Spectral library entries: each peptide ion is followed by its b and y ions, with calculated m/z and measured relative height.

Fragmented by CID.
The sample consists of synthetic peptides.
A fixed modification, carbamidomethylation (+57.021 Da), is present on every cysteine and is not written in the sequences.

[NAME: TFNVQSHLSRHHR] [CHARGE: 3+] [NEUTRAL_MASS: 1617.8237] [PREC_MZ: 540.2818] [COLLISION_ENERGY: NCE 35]
685.861;100 y11++ | 507.754;76 b9++ | 579.305;20 y9++ | 628.840;17 y10++ | 515.276;14 y8++
462.235;9 b4 | 677.325;8 b6 | 759.395;7 y12++ | 471.760;6 y7++ | 449.237;6 y3
249.123;6 b2 | 722.863;6 b12++ | 175.119;5 y1 | 403.231;5 y6++ | 303.173;5 y4++
805.454;4 y6 | 590.293;4 b5 | 363.166;4 b3 | 654.334;4 b11++ | 692.370;3 y5
605.338;3 y4 | 585.804;3 b10++ | 464.238;3 b8++ | 407.696;3 b7++ | 346.689;3 y5++
312.178;2 y2 | 225.122;2 y3++ | 814.384;1 b7 | 942.513;1 y7 | 1014.500;1 b9
1170.601;1 b10
END

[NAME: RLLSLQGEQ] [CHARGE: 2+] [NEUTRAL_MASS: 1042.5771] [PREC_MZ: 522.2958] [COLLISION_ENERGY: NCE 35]
897.515;100 b8 | 711.451;98 b6 | 383.277;46 b3 | 583.393;45 b5 | 333.140;36 y3
461.199;34 y4 | 661.315;32 y6 | 449.261;18 b8++ | 470.309;15 b4 | 768.473;14 b7
574.283;10 y5 | 774.399;8 y7 | 270.192;6 b2 | 276.119;4 y2 | 356.229;3 b6++
147.076;2 y1 | 292.200;1 b5++ | 887.483;1 y8
END

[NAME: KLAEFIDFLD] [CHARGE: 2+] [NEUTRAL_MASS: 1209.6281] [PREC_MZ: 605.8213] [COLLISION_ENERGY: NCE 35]
539.303;100 b9++ | 964.514;91 b8 | 702.419;64 b6 | 509.224;30 y4 | 442.266;29 b4
482.761;23 b8++ | 247.129;21 y2 | 817.445;20 b7 | 1077.598;16 b9 | 589.334;14 b5
769.377;14 y6 | 622.308;9 y5 | 394.197;7 y3 | 898.419;5 y7 | 313.223;3 b3
969.456;3 y8 | 242.186;1 b2 | 409.226;1 b7++ | 295.171;1 b5++ | 1082.540;1 y9
351.713;1 b6++
END